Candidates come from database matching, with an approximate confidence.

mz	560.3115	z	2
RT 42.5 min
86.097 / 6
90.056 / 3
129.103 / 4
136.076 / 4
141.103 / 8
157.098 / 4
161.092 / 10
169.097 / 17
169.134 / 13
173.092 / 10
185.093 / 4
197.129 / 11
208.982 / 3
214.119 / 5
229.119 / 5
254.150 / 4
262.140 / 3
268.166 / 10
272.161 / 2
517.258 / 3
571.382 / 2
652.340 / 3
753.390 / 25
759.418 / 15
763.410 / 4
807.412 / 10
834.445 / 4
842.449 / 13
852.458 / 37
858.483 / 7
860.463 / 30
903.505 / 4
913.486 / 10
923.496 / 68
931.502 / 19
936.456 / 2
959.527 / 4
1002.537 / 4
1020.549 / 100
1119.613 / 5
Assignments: {"90.056": "y1 +A", "161.092": "y2 +A", "262.140": "y3 +T", "652.340": "y6 +RAY", "753.390": "y7 +T", "852.458": "y8 +V", "923.496": "y9 +A", "1020.549": "y10 +P", "197.129": "b2 +VP", "268.166": "b3 +A", "858.483": "b8", "959.527": "b9 +T", "834.445": "y8-18", "1002.537": "y10-18", "169.134": "a2", "1119.613": "precursor", "141.103": "int PA-28", "169.097": "int PA", "173.092": "int TA", "254.150": "int AVT-18", "272.161": "int AVT", "136.076": "immonium Y"}
Sequence: VPAVTRAYTAA
Reliability: 0.99
Chemical formula: C50H82N14O15 | Share of listed intensity explained: 71% | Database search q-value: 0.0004 | Neutral mass: 1118.608 Da | Order taken from the database: R6-Y8

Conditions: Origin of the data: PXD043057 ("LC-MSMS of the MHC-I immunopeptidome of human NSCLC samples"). Taxonomy: Homo sapiens. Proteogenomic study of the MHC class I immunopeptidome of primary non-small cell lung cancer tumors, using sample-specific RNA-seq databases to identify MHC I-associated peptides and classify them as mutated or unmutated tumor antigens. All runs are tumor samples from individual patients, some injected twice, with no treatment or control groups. Recorded for this sample: material: lung tumor tissue; clinical group: non-small cell lung carcinoma; extract: MHC class I immunoprecipitation (W6/32), eluted peptides. Take into account that no protease digestion was applied to these peptides. The instrument was orbitrap.